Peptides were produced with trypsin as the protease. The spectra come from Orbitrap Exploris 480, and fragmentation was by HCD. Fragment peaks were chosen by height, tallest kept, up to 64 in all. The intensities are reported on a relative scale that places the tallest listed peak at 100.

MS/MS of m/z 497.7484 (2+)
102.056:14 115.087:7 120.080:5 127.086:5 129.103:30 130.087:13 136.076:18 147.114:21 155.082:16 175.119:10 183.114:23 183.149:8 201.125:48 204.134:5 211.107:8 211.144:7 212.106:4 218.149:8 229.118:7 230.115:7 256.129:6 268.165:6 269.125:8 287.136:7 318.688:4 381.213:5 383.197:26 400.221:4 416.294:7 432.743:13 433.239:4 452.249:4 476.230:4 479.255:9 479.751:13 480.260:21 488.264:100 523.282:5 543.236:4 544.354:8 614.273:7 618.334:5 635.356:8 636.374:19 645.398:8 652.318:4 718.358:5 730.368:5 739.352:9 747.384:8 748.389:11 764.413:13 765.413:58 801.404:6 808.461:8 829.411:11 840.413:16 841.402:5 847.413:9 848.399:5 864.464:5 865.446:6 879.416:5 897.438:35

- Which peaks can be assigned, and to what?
  102.056 (E immonium) | 127.086 (a2) | 129.103 (y1-H2O) | 130.087 (y1-NH3) | 136.076 (Y immonium) | 147.114 (y1) | 155.082 (b2) | 201.125 (y2-NH3) | 218.149 (y2) | 256.129 (b3) | 381.213 (y3) | 452.249 (y4) | 523.282 (y5) | 543.236 (b6) | 614.273 (b7) | 652.318 (y6) | 739.352 (y7) | 840.413 (y8) | 879.416 (y9-H2O) | 897.438 (y9)

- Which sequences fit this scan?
  PGTSEAAYAK
Conf.: firm

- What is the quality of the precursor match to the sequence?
  Theory gives m/z 497.7456; the error is then +5.5 ppm.

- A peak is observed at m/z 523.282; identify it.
  m/z 523.282 is y5: the last 5 residues (AAYAK), charge 1+.

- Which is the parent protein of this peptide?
  Peptidoglycan-associated lipoprotein (pal, A0A4V0YR22, Solidesulfovibrio carbinolicus), residues 152 to 161.